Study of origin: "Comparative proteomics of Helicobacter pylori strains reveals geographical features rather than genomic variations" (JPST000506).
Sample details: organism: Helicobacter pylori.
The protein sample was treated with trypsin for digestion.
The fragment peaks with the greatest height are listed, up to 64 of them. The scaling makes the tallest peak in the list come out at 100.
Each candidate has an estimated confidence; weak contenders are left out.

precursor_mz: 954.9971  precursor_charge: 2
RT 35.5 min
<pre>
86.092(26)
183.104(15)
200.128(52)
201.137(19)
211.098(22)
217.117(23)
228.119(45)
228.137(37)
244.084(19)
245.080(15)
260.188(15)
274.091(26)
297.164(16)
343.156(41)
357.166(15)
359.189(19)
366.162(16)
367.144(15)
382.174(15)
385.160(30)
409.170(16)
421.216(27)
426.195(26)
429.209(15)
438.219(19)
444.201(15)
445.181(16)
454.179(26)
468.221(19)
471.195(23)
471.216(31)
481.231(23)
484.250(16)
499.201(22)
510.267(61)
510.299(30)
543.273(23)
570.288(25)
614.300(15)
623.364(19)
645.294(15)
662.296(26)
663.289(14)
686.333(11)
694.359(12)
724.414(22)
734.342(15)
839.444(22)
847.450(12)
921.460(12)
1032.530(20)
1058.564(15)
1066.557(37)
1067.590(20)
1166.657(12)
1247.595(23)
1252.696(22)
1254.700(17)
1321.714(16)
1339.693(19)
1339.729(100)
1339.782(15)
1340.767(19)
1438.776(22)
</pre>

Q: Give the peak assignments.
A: y4 (510.299); y5 +I (623.364); y6 +T (724.414); y7 +D (839.444); y9 +IN (1066.557); y11 +SV (1252.696); y12 +S (1339.693); y13 +V (1438.776); b2 +NL (228.137); b4 +NE (471.216); b5 +V (570.288); y12-H2O (1321.714); internal NEV (343.156)

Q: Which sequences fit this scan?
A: NLNEVSSVINDTISYLK [confident]

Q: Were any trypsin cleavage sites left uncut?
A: No missed cleavages.

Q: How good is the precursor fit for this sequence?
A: The theoretical value, m/z 954.9993, yields a relative error of -2.3 ppm.

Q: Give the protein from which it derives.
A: Outer membrane protein (EGM89_03505, A0AB74KM83, Helicobacter pylori), residues 240 to 256 (not unique: other genes encoding it, 2).

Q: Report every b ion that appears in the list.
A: b2, b4 and b5.